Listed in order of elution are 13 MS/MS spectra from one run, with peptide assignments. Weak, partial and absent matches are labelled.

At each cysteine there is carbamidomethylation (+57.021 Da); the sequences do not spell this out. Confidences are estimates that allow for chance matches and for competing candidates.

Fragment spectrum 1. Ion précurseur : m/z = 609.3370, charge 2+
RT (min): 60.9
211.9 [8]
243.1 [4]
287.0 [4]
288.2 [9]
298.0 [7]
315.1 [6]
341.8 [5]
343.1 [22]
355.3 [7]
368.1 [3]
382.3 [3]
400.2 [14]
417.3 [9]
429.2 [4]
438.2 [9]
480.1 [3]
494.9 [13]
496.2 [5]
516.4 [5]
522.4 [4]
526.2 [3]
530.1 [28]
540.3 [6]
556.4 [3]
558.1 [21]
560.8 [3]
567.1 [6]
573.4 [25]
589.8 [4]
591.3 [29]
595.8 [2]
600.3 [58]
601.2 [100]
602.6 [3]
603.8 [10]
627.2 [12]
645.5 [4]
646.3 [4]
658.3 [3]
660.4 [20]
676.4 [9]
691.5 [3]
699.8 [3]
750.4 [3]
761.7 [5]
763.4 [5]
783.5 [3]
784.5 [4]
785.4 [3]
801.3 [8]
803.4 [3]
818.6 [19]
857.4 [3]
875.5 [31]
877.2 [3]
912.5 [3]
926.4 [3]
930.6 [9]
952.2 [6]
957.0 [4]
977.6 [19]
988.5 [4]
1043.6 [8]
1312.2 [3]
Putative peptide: ASAIGGTSGVELR
Certainty: firm
Could also be: none found
Chemical formula: C50H88N16O19; Explained intensity: 66%; Backbone bonds with an ion: 9 of 12; Species: Desulfonema magnum; Precursor neutral mass: 1216.659 Da
Peak assignments:
288.2  y2
417.3  y3
516.4  y4
573.4  y5
660.4  y6
818.6  y8
875.5  y9
438.2  y9++
988.5  y10
494.9  y10++
343.1  b4
400.2  b5
558.1  b7
645.5  b8
930.6  b11
1043.6  b12
556.4  y5-NH3
857.4  y9-H2O
211.9  b3-H2O
382.3  b5-H2O
540.3  b7-H2O
627.2  b8-H2O
783.5  b10-H2O
912.5  b11-H2O
315.1  a4
600.3  precursor-H2O++
601.2  precursor-NH3++

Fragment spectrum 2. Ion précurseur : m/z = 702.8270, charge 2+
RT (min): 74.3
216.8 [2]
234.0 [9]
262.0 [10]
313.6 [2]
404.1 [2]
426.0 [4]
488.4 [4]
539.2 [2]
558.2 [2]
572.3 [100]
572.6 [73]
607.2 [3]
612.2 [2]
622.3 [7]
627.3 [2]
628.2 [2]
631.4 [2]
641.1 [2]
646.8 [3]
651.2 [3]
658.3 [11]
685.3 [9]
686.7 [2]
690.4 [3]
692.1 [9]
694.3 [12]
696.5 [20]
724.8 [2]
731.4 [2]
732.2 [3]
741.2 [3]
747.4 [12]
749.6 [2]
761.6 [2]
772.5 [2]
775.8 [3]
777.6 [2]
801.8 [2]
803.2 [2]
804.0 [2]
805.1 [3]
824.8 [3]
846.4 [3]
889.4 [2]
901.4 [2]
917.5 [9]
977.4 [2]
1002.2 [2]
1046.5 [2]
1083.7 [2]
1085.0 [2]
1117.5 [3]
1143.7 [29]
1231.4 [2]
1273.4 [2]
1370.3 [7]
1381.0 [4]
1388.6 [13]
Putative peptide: NFPEAVNETVER
Certainty: firm
Could also be: none found
Chemical formula: C60H93N17O22; Explained intensity: 44%; Backbone bonds with an ion: 5 of 11; Species: Desulfonema magnum; Precursor neutral mass: 1403.639 Da
Peak assignments:
747.4  y6
846.4  y7
917.5  y8
1143.7  y10
572.3  y10++
262.0  b2
488.4  b4
658.3  b6
901.4  b8
1083.7  b10-H2O
234.0  a2

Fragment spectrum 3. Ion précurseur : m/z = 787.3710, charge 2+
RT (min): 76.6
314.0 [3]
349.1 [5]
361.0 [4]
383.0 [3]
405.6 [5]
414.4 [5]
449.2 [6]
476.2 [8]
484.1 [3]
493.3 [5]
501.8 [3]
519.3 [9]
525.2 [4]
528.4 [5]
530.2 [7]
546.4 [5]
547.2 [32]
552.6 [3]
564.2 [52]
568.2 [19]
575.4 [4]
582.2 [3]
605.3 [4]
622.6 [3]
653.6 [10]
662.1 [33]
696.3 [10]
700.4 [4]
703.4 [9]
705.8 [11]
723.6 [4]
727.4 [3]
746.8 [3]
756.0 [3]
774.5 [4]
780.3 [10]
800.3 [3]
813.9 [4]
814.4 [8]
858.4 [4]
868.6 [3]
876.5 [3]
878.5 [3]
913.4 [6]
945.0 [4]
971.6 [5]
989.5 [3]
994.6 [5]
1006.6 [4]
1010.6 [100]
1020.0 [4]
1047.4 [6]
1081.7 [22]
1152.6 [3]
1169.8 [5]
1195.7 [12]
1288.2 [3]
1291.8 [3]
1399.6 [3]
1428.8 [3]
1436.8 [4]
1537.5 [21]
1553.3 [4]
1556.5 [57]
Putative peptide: YSQNAPLTMYEEK
Certainty: firm
Could also be: none found
Chemical formula: C69H104N16O24S; Explained intensity: 55%; Backbone bonds with an ion: 8 of 12; Species: Desulfonema magnum; Precursor neutral mass: 1572.727 Da
Peak assignments:
568.2  y4
800.3  y6
913.4  y7
1010.6  y8
1081.7  y9
1195.7  y10
662.1  y11++
705.8  y12++
493.3  b4
564.2  b5
774.5  b7
1006.6  b9
653.6  y11-H2O++
476.2  b4-NH3
546.4  b5-H2O
547.2  b5-NH3
858.4  b8-NH3
989.5  b9-NH3
1152.6  b10-NH3

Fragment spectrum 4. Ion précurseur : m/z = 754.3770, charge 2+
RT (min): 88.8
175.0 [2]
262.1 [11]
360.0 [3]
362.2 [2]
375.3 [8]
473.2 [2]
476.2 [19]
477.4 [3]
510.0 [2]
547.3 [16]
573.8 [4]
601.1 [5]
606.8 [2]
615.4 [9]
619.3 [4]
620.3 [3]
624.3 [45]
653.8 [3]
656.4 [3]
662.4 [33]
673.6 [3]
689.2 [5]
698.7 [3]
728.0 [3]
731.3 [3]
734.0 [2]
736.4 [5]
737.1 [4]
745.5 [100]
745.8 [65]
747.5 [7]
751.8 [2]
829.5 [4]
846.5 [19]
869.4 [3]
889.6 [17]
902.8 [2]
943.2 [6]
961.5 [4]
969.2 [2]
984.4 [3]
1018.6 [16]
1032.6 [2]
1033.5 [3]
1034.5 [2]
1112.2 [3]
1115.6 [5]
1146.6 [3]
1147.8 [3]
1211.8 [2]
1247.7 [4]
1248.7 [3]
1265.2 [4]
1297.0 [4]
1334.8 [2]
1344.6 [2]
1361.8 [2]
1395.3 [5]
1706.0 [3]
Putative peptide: IFTQEQVDATLSR
Certainty: firm
Could also be: none found
Chemical formula: C65H106N18O23; Explained intensity: 66%; Backbone bonds with an ion: 10 of 12; Species: Desulfonema magnum; Precursor neutral mass: 1506.739 Da
Peak assignments:
262.1  y2
375.3  y3
476.2  y4
547.3  y5
662.4  y6
889.6  y8
1018.6  y9
510.0  y9++
1146.6  y10
573.8  y10++
1247.7  y11
624.3  y11++
362.2  b3
619.3  b5
747.5  b6
846.5  b7
961.5  b8
1032.6  b9
615.4  y11-H2O++
473.2  b4-NH3
829.5  b7-NH3
1115.6  b10-H2O
745.5  precursor-H2O++
1248.7  y11 isotope

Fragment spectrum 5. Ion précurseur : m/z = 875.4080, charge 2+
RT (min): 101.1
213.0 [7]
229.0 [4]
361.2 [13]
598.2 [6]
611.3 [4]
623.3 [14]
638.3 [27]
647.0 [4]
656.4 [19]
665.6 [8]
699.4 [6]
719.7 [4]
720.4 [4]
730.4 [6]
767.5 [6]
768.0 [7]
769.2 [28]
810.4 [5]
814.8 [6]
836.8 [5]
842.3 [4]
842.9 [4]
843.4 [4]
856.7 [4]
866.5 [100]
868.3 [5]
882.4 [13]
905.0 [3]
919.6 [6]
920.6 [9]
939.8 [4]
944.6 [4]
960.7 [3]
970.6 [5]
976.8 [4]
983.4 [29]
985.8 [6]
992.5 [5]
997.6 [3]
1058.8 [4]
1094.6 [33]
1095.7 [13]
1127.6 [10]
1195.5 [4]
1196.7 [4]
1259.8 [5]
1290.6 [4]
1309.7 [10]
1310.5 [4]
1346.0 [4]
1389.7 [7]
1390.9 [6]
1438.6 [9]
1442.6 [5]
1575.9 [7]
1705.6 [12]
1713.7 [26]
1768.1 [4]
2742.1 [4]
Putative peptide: VIVENTPDDGSYVWR
Certainty: firm
Could also be: none found
Chemical formula: C78H116N20O26; Explained intensity: 66%; Backbone bonds with an ion: 12 of 14; Species: Desulfonema magnum; Precursor neutral mass: 1748.801 Da
Peak assignments:
361.2  y2
623.3  y4
767.5  y6
882.4  y7
997.6  y8
1094.6  y9
1195.5  y10
598.2  y10++
1309.7  y11
1438.6  y12
719.7  y12++
769.2  y13++
213.0  b2
656.4  b6
868.3  b8
983.4  b9
1127.6  b11
1290.6  b12
1389.7  b13
1575.9  b14
638.3  b6-H2O
866.5  precursor-H2O++
1095.7  y9 isotope
1310.5  y11 isotope
1390.9  b13 isotope

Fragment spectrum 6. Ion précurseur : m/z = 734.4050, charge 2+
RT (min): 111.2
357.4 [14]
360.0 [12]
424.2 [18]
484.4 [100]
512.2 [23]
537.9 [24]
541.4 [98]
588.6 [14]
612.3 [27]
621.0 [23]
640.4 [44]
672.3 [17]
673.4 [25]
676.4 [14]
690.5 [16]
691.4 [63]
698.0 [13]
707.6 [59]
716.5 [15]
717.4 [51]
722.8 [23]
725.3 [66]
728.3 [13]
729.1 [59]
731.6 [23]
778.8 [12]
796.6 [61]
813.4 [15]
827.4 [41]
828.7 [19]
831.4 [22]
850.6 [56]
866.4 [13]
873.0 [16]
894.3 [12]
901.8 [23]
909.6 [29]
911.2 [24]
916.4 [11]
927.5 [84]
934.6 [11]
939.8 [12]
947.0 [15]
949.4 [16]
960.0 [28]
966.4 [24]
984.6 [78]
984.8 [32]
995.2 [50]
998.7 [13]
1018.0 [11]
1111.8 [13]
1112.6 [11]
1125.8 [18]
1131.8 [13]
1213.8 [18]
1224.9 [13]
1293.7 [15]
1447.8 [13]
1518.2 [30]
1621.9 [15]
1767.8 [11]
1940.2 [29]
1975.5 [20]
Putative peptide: NEILSDGVVGPIVR
Certainty: firm
Could also be: none found
Chemical formula: C64H110N18O21; Explained intensity: 36%; Backbone bonds with an ion: 8 of 13; Species: Desulfonema magnum; Precursor neutral mass: 1466.795 Da
Peak assignments:
484.4  y4
541.4  y5
640.4  y6
796.6  y8
998.7  y10
1111.8  y11
1224.9  y12
672.3  b6
927.5  b9
984.6  b10
1293.7  b13
909.6  b9-H2O
725.3  precursor-H2O++
1112.6  y11 isotope

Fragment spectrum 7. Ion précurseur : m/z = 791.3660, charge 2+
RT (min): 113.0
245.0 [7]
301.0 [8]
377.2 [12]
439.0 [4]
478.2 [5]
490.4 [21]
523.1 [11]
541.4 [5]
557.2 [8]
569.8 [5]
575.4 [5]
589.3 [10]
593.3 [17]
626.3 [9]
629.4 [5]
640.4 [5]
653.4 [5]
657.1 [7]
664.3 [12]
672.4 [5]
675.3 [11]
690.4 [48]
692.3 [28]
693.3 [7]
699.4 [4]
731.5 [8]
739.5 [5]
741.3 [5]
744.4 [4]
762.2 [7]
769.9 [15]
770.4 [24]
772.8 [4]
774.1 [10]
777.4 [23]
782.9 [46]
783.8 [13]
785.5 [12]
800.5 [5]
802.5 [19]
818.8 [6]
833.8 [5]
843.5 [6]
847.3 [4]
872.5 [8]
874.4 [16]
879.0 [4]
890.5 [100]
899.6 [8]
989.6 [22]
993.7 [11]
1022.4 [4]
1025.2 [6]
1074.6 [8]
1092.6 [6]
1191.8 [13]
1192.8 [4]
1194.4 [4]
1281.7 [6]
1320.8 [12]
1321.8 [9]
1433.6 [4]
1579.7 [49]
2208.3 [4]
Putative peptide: FNESDVSLTVLDDK
Certainty: firm
Could also be: none found
Chemical formula: C68H108N16O27; Explained intensity: 56%; Backbone bonds with an ion: 8 of 13; Species: Desulfonema magnum; Precursor neutral mass: 1580.717 Da
Peak assignments:
377.2  y3
490.4  y4
589.3  y5
690.4  y6
890.5  y8
989.6  y9
1191.8  y11
478.2  b4
593.3  b5
692.3  b6
993.7  b9
1092.6  b10
672.4  y6-H2O
785.5  y7-H2O
872.5  y8-H2O
575.4  b5-H2O
675.3  b6-NH3
874.4  b8-H2O
1074.6  b10-H2O
664.3  a6
1320.8  y12 or b12
782.9  precursor-H2O++
693.3  b6 isotope
1192.8  y11 isotope

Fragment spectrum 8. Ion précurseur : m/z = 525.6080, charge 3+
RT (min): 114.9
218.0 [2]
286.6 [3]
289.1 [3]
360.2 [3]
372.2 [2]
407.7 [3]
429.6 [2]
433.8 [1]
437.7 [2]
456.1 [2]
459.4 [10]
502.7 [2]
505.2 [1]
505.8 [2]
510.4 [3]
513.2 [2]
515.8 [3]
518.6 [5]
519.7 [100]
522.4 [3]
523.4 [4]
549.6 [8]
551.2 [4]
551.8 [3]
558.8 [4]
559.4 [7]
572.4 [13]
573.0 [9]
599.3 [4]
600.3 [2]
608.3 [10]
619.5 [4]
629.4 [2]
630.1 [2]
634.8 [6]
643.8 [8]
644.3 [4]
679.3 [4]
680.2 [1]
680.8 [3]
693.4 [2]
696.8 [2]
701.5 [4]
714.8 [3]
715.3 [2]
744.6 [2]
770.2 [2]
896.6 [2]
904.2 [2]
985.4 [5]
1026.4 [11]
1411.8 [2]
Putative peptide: EGTADDTALELVAAAK
Certainty: firm
Could also be: none found
Chemical formula: C66H111N17O27; Explained intensity: 66%; Backbone bonds with an ion: 8 of 15; Species: Desulfonema magnum; Precursor neutral mass: 1573.802 Da
Peak assignments:
218.0  y2
289.1  y3
360.2  y4
459.4  y5
572.4  y6
701.5  y7
407.7  y8++
551.2  y11++
437.7  b9++
558.8  b11++
608.3  b12++
643.8  b13++
679.3  b14++
985.4  b10-H2O
549.6  b11-H2O++
599.3  b12-H2O++
634.8  b13-H2O++
519.7  precursor-H2O+++

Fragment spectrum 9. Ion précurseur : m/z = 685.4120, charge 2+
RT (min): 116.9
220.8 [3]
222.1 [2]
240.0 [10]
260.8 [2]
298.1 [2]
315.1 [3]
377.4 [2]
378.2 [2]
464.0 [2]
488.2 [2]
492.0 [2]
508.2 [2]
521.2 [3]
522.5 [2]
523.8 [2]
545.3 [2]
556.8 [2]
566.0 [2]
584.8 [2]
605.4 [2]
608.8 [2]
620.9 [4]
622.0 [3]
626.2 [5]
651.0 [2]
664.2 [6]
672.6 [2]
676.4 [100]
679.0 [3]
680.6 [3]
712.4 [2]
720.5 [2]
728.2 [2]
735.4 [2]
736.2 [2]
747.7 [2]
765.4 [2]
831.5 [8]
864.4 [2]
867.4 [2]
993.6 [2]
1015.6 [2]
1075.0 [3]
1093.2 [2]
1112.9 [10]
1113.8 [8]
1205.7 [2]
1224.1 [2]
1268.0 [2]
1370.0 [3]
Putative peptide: EKPAILIIDMVK
Certainty: firm
Could also be: none found
Chemical formula: C63H112N14O17S; Explained intensity: 62%; Backbone bonds with an ion: 5 of 11; Species: Desulfonema magnum; Precursor neutral mass: 1368.809 Da
Peak assignments:
605.4  y5
831.5  y7
1112.9  y10
620.9  y11++
765.4  b7
993.6  b9
240.0  b2-H2O
521.2  b5-H2O
676.4  precursor-H2O++
1113.8  y10 isotope

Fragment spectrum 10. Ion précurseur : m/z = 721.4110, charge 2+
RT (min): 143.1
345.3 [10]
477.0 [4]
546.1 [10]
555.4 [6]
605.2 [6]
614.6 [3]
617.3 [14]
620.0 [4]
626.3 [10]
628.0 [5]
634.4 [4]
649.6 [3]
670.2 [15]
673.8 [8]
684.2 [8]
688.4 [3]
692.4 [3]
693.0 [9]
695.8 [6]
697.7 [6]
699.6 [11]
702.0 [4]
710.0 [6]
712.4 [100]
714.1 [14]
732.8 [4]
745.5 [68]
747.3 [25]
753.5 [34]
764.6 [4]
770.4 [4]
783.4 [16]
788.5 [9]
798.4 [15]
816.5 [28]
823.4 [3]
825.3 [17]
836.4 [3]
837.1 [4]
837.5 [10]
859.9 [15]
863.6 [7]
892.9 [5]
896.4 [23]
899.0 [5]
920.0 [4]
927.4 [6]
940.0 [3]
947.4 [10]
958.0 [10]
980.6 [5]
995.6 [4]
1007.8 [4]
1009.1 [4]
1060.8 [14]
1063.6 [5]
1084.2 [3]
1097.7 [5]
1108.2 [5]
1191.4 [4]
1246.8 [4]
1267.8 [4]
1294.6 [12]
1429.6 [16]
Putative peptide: none found
Precursor neutral mass: 1440.807 Da

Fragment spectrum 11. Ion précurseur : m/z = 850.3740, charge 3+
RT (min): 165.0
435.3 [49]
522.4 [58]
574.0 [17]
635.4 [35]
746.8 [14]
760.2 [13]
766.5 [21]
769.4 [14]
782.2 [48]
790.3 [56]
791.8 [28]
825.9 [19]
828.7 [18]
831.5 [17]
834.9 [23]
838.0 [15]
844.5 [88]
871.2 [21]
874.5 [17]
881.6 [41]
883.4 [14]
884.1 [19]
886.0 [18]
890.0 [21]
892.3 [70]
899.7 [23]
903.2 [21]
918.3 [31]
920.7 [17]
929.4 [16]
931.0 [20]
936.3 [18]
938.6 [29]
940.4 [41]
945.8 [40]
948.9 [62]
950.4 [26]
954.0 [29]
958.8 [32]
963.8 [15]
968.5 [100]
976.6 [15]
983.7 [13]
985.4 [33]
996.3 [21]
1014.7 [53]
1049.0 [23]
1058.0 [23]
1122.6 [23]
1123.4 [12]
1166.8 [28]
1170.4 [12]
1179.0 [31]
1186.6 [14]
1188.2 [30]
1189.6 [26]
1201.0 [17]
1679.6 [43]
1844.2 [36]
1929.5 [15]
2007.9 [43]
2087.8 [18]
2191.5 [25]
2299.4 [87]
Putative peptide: TDDFTPHPDSFSYASDMLSFIR
Certainty: good
Could also be: none found
Chemical formula: C114H161N27O38S; Explained intensity: 46%; Backbone bonds with an ion: 8 of 21; Species: Desulfonema magnum; Precursor neutral mass: 2548.100 Da
Peak assignments:
435.3  y3
522.4  y4
635.4  y5
766.5  y6
881.6  y7
968.5  y8
985.4  y17++
791.8  b14++
834.9  b15++
892.3  b16++
1014.7  b18++
1058.0  b19++
1188.2  b21++
950.4  y8-H2O
976.6  y17-H2O++
746.8  b13-H2O++
825.9  b15-H2O++
948.9  b17-H2O++
1049.0  b19-H2O++
1122.6  b20-H2O++
1179.0  b21-H2O++
883.4  b16-H2O++ or a8
844.5  precursor-H2O+++

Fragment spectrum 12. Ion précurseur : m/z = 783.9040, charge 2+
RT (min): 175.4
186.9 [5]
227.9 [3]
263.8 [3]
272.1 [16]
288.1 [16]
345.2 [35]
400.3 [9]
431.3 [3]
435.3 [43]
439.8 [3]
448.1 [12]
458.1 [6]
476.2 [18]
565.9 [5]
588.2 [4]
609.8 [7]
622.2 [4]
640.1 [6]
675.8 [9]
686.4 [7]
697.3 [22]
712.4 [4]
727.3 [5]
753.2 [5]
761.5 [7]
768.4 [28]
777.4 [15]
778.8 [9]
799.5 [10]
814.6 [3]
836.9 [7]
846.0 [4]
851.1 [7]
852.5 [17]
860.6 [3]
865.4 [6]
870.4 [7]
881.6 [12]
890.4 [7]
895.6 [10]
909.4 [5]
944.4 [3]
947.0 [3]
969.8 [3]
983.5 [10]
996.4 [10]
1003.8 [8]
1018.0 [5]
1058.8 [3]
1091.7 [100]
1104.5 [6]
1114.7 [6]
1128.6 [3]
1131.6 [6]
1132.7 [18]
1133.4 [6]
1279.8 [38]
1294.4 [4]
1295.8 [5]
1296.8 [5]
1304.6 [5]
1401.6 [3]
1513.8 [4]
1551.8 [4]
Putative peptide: TWGMPLLAMMYPR
Certainty: firm
Could also be: none found
Chemical formula: C72H111N17O16S3; Explained intensity: 66%; Backbone bonds with an ion: 8 of 12; Species: Desulfonema magnum; Precursor neutral mass: 1565.793 Da
Peak assignments:
272.1  y2
435.3  y3
697.3  y5
768.4  y6
881.6  y7
1091.7  y9
1279.8  y11
288.1  b2
345.2  b3
476.2  b4
686.4  b6
799.5  b7
870.4  b8
1132.7  b10
1295.8  b11
458.1  b4-H2O
852.5  b8-H2O
983.5  b9-H2O
1114.7  b10-H2O
448.1  a4
1104.5  a10
1296.8  b11 isotope

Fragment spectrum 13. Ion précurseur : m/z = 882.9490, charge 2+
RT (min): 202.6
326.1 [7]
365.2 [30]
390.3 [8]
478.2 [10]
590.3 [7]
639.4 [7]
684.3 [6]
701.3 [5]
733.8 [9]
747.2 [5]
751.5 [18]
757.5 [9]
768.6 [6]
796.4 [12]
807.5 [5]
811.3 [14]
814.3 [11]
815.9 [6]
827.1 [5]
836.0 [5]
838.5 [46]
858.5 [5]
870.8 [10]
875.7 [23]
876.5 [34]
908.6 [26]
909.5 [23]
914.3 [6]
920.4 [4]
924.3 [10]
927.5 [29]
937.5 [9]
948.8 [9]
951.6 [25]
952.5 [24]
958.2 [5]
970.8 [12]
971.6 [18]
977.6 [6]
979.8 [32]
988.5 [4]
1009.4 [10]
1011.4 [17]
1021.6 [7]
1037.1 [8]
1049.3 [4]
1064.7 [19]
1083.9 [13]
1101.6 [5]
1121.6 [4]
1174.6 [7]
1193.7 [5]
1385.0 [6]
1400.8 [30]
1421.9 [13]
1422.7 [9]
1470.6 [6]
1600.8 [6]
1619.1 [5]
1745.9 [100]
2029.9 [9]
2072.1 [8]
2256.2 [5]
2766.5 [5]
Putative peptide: AGTNPMEIISCLLSMK
Certainty: firm
Could also be: none found
Chemical formula: C74H129N19O24S3; Explained intensity: 35%; Backbone bonds with an ion: 10 of 15; Species: Desulfonema magnum; Precursor neutral mass: 1763.883 Da
Peak assignments:
365.2  y3
478.2  y4
751.5  y6
838.5  y7
951.6  y8
1064.7  y9
1193.7  y10
1421.9  y12
768.6  y13++
701.3  b7
814.3  b8
927.5  b9
1174.6  b11
1400.8  b13
326.1  b4-H2O
684.3  b7-NH3
796.4  b8-H2O
1470.6  b14-NH3
1600.8  b15-H2O
1422.7  y12 isotope

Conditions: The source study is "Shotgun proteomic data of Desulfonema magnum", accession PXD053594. This one is from Desulfonema magnum str. Montpellier. Digestion of the proteins employed trypsin. Instrument of acquisition: Bruker Daltonics amaZon series. Fragment masses are of low resolution, good to about 0.5 m/z.